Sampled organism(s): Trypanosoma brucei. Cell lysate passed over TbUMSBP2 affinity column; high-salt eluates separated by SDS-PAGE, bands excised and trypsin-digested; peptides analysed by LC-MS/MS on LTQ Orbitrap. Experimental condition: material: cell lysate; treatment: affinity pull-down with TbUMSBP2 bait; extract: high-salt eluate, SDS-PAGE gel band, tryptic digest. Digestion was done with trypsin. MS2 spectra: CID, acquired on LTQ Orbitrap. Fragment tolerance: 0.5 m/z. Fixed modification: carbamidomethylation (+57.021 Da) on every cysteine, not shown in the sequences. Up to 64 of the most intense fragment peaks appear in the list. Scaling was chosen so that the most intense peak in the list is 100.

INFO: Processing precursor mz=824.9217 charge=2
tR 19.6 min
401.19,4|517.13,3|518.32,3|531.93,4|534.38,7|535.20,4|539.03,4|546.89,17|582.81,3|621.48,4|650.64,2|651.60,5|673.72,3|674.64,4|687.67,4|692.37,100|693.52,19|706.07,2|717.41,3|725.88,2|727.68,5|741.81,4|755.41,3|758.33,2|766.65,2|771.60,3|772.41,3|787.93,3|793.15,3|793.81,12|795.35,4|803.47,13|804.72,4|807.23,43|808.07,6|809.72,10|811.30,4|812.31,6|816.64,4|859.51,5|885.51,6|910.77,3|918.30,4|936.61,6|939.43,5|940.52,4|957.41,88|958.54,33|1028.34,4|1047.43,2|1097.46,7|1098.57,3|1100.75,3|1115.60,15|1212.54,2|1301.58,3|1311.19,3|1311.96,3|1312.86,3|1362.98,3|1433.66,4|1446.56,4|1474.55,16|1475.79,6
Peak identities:
ion	m/z
y4	534.38
y5	621.48
y6	692.37
y7	807.23
y9++	546.89
y13++	725.88
b9	957.41
b11	1115.60
b12	1212.54
b14	1474.55
y13-NH3	1433.66
b9-H2O	939.43
b11-H2O	1097.46
y6 13C	693.52
y7 13C	808.07
b9 13C	958.54
Peptide call: VVAGTEREDASPVYR, probability 99%
Calculated mass: 1647.8216 Da | Mass error: +4.4 ppm | Explained intensity: 65% | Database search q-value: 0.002 | Source protein: Fatty acyl CoA synthetase, putative (Tb10.70.4200, Q38BS1) | Species: Trypanosoma brucei | Stretches of unproven order: A3-E6, R7-E8, V13-Y14